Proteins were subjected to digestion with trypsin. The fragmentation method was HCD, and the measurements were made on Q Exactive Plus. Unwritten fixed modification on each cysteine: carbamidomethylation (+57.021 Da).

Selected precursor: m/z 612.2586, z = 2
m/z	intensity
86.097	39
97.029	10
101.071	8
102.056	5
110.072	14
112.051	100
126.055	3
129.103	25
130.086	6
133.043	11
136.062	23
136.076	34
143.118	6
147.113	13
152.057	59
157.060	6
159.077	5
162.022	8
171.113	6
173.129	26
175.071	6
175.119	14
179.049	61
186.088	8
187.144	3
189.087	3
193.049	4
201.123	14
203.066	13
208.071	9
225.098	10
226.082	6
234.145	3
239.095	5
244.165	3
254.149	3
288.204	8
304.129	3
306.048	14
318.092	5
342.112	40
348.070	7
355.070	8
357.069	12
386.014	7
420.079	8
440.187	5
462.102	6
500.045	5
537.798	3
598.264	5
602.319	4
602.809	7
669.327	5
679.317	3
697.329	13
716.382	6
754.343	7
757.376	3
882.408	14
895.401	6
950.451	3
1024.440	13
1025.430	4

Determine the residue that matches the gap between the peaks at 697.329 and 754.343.
The residue mass of glycine (G) is 57.021, which matches the gap of 57.014.

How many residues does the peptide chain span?
11 residues in total.

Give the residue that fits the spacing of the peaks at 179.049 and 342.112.
A difference of 163.063 is observed; it matches tyrosine (Y), residue mass 163.063.

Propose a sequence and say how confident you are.
1. SHSQTGVGQYC (prob. 99%)

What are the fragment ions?
179.049 is y1; 342.112 is y2; 225.098 is b2; 440.187 is b4; 598.264 is b6; 697.329 is b7; 754.343 is b8; 882.408 is b9; 679.317 is b7-18; 669.327 is a7; 101.071 is immonium Q; 110.072 is immonium H; 133.043 is immonium C(cam); 136.076 is immonium Y

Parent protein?
T-complex protein 1 subunit delta (GL50803_0017482, A8BFG4, Giardia intestinalis), residues 417 to 427.

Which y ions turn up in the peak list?
y1 and y2.

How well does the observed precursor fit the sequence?
Error in ppm: -0.8 (calculated m/z 612.2591).